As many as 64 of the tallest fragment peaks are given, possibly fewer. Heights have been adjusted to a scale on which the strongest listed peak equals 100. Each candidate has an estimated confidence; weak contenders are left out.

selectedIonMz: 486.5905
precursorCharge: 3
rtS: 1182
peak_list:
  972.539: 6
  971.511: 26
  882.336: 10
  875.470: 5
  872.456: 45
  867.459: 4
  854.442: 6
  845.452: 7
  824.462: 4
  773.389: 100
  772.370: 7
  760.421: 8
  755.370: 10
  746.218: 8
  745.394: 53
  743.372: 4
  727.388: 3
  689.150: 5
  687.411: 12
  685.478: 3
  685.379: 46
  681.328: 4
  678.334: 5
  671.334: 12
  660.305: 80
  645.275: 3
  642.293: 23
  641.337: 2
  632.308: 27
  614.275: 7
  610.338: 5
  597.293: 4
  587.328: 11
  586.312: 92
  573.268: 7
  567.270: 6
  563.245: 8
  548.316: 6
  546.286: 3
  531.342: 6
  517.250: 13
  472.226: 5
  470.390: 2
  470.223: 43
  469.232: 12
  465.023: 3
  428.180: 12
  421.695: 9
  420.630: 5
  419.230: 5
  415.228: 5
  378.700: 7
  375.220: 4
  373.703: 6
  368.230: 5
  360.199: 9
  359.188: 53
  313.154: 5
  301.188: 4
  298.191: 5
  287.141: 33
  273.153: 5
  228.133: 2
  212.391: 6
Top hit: FRPDGSLVVQPDK (highly likely, 90%)
PTMs: none
Theoretical neutral mass: 1456.7674 Da
Error: -12.2 ppm
Share of listed intensity explained: 70%
Bonds covered: 6 of 12
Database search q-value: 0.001
Organism: Periconia digitata
Precursor neutral mass: 1456.750 Da
Order not fixed by the main ion series: F1-G5, P11-K13
Identified fragments: 359.188 = y3 +PDK; 586.312 = y5 +VQ; 685.379 = y6 +V; 573.268 = b5; 287.141 = b5²⁺; 660.305 = b6 +S; 773.389 = b7 +L; 872.456 = b8 +V; 971.511 = b9 +V; 469.232 = y4-H2O; 470.223 = y4-NH3; 642.293 = b6-H2O; 755.370 = b7-H2O; 854.442 = b8-H2O; 632.308 = a6; 745.394 = a7; 228.133 = int. VQ

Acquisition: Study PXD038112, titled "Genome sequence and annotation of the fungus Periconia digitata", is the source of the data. Origin (species): Periconia digitata. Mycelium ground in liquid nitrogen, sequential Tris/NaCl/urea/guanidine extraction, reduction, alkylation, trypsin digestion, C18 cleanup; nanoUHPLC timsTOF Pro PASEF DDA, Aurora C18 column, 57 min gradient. Sample conditions: strain: Y3 (CNCM I-4278); material: mycelium. The proteins were cleaved with trypsin. The peptides were measured on timsTOF Pro.